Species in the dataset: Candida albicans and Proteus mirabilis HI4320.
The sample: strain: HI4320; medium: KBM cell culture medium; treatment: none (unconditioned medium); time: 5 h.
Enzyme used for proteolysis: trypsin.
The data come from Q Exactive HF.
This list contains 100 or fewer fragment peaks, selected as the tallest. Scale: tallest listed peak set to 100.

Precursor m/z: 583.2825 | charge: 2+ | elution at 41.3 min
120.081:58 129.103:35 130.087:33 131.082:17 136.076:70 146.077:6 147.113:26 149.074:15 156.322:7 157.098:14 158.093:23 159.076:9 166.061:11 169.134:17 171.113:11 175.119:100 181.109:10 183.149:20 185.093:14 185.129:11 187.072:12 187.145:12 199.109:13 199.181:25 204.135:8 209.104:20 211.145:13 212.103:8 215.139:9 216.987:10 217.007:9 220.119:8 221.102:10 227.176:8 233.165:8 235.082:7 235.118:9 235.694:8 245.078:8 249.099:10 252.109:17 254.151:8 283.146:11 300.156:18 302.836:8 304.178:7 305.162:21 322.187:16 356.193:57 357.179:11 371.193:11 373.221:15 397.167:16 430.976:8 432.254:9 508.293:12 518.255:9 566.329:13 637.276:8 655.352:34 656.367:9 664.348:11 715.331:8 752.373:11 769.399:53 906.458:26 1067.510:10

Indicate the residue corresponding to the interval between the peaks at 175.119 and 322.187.
Observed difference: 147.068. Matching residue: phenylalanine (F). Residue mass: 147.068.

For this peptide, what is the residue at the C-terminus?
Arginine, R.

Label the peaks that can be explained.
175.119 y1 | 322.187 y2 | 508.293 y4 | 655.352 y5 | 769.399 y6 | 906.458 y7 | 397.167 b3 | 158.093 y1-NH3 | 304.178 y2-H2O | 305.162 y2-NH3 | 752.373 y6-NH3 | 120.081 imm F

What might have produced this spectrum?
MQHNFSVFR, probability 99%

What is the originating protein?
Succinate dehydrogenase flavoprotein subunit (sdhA, B4ESQ7, Proteus mirabilis), residues 467 to 475.

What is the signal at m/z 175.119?
Peak at m/z 175.119, assigned y1: the last residue (R), charge 1+.

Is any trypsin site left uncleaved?
No missed sites.

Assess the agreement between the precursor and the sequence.
Taking 583.2822 as the calculated m/z, the error equals +0.5 ppm.